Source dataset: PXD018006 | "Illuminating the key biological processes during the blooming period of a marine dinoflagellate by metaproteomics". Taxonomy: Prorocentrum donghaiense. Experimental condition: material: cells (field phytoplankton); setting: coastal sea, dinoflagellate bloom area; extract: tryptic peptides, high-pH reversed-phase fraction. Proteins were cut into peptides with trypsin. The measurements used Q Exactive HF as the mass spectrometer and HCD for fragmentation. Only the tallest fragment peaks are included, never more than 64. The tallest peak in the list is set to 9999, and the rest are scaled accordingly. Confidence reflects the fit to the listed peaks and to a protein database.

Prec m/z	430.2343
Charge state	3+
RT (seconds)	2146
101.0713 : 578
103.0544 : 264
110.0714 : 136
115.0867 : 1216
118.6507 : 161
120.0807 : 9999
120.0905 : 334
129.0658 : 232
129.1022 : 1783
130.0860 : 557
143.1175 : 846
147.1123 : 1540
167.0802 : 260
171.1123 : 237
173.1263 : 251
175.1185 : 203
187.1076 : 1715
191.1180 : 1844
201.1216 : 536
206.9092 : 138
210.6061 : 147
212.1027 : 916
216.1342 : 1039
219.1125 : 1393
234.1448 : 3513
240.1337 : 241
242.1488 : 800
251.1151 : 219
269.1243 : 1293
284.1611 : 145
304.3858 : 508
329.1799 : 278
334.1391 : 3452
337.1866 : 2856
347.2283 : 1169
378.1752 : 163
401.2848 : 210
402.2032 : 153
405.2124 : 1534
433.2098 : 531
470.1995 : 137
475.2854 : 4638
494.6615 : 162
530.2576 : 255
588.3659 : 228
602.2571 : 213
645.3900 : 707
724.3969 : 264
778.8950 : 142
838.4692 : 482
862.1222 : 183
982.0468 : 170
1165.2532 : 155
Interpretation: FADVPNGLGAISK
Probability correct: 50%
Other candidates: FADVPNGLGALSK, probability 50%
The sequence fits with Ile and with Leu.
Fragment assignments for the leading candidate:
101.0713: int(GA-CO)
120.0807: imm F
129.0658: int(GA)
129.1022: y1-H2O
130.0860: y1-NH3
143.1175: int(GL-CO)
147.1123: y1
171.1123: int(GL)
191.1180: a2
201.1216: y4-NH3²⁺
212.1027: int(PN)
216.1342: y2-H2O
219.1125: b2
234.1448: y2
242.1488: int(LGA)
269.1243: int(PNG)
329.1799: int(GAIS)
334.1391: b3
347.2283: y3
405.2124: a4
433.2098: b4
475.2854: y5
530.2576: b5
588.3659: y6
645.3900: y7
838.4692: y9-H2O